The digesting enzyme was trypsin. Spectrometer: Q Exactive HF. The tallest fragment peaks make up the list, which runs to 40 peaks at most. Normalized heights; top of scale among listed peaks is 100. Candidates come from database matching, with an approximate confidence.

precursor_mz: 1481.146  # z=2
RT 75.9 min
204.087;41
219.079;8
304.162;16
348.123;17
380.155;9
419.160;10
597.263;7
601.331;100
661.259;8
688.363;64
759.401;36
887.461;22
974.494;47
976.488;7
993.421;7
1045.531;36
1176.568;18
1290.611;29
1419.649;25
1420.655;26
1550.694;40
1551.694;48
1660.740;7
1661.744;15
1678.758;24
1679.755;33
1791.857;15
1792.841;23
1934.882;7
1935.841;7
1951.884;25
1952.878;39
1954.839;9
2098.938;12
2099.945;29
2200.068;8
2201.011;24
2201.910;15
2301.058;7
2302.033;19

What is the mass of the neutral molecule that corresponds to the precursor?
2960.277 Da, i.e. (m/z − 1.00728) × 2.

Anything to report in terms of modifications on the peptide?
Yes. Reportable: oxidation on M2 and carbamidomethylation on C11.

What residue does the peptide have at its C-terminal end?
The residue is arginine (R).

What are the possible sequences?
AM[+15.9949]EAGGQTTFC[+57.0215]LQMENMASQASPSIER, 99%

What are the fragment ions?
b(2) 219.079, y(2) 304.162, b(3) 348.123, b(4) 419.160, b(7)-CH4SO 597.263, y(5) 601.331, b(7) 661.259, y(6) 688.363, y(7) 759.401, y(8) 887.461, y(9) 974.494, y(10) 1045.531, y(11) 1176.568, y(12) 1290.611, y(13) 1419.649, y(13) isotope 1420.655, y(14) 1550.694, y(14) isotope 1551.694, y(15)-H2O 1660.740, y(15)-NH3 1661.744, y(15) 1678.758, y(15) isotope 1679.755, y(17) 1951.884, y(17) isotope 1952.878, y(18) 2098.938, y(18) isotope 2099.945

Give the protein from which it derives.
Uncharacterized protein (DPMN_108185, A0A9D4K8L4), residues 4 to 30.

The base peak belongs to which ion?
Assignment for m/z 601.331: y(5), i.e. the last 5 residues (PSIER), charge 1+.

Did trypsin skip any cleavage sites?
Missed cleavages: none.

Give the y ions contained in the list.
y2, y5, y6, y7, y8, y9, y10, y11, y12, y13, y14, y15, y17 and y18.